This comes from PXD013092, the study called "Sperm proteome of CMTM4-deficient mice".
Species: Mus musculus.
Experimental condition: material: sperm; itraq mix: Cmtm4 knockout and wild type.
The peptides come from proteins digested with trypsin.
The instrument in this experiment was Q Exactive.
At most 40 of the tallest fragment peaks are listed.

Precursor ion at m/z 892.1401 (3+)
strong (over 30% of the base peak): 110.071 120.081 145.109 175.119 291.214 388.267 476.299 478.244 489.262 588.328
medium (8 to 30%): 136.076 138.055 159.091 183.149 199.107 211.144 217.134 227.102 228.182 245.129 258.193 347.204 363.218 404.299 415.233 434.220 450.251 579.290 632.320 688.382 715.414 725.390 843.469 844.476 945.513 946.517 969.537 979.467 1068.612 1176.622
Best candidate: [iTRAQ4plex]-C[Carbamidomethyl]IAVHPTQPFILTSSDDMLIK[iTRAQ4plex]
How sure: 0.90
Other contenders: n/a
PTMs: an iTRAQ 4-plex tag on the N-terminus, carbamidomethylation on C1 and an iTRAQ 4-plex tag on K21
Molecular formula: C114[13C]6H196N28[15N]2O34S2
Monoisotopic mass: 2673.4114 Da
Precursor error: -4.8 ppm
Explained intensity: 36%
Bond coverage: 5 of 20
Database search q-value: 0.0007
Protein: Coatomer subunit beta' (Copb2, O55029)
Protein positions: 104-124
Species: Mus musculus
Measured neutral mass: 2673.398 Da
Identified fragments: 291.214 y1, 110.071 imm. H, 145.109 whole tag, 588.328 b4, 120.081 imm. F, 489.262 b3, 404.299 y2, 725.390 b5